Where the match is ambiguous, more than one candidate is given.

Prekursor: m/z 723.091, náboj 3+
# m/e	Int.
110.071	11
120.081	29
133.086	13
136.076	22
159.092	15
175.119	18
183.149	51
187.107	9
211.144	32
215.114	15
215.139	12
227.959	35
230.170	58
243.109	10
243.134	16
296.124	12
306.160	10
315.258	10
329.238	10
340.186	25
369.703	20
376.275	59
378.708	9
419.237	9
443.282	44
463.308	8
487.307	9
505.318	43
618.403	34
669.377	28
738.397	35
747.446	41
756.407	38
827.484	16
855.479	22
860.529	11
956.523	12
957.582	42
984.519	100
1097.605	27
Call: (+229.16)-VNPESVELLPLEIEK(+229.16) (99%)
Elemental formula: C93[13C]8H169N19[15N]2O30
Monoisotopic mass: 2166.2553 Da
Bond coverage: 13 of 14
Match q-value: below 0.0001
Peak identities:
- 183.149: int. LP-CO
- 187.107: int. SV
- 211.144: int. LP
- 215.139: int. EL-CO
- 230.170: cleaved tag
- 243.134: int. EL
- 329.238: b1
- 340.186: int. PLE
- 376.275: y1
- 443.282: b2
- 487.307: y2-H2O
- 505.318: y2
- 618.403: y3
- 669.377: b4
- 738.397: b5-H2O
- 747.446: y4
- 756.407: b5
- 827.484: a6
- 855.479: b6
- 860.529: y5
- 956.523: a7
- 957.582: y6
- 984.519: b7
- 1097.605: b8

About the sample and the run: The material is from Drosophila melanogaster. Proteins were proteolysed with trypsin. The spectra come from Orbitrap Fusion, and fragmentation was by HCD.